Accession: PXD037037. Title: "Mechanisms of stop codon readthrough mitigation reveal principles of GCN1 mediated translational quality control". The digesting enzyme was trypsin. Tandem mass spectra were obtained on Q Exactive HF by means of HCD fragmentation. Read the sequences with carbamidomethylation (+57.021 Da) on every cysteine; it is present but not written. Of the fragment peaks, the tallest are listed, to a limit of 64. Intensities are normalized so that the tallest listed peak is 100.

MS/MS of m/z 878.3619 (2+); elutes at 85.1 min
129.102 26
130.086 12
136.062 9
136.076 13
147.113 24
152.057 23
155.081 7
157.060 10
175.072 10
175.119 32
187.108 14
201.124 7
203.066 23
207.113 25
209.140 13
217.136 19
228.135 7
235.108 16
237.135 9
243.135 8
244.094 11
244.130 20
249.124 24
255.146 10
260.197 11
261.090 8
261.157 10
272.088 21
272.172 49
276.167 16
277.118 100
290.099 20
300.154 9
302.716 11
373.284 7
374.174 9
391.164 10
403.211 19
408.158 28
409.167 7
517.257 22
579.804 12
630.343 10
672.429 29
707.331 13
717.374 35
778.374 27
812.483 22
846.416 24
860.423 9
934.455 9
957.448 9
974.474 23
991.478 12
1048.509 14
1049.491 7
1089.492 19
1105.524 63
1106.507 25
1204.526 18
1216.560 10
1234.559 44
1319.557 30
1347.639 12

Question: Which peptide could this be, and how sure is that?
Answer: SDSFDDDQESLNMPR
Estimated confidence: 99%

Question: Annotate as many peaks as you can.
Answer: 175.072 = a2; 175.119 = y1; 203.066 = b2; 255.146 = y2-17; 272.088 = b3-18; 272.172 = y2; 290.099 = b3; 403.211 = y3; 517.257 = y4; 630.343 = y5; 717.374 = y6; 846.416 = y7; 957.448 = y8-17; 974.474 = y8; 1089.492 = y9; 1204.526 = y10; 1319.557 = y11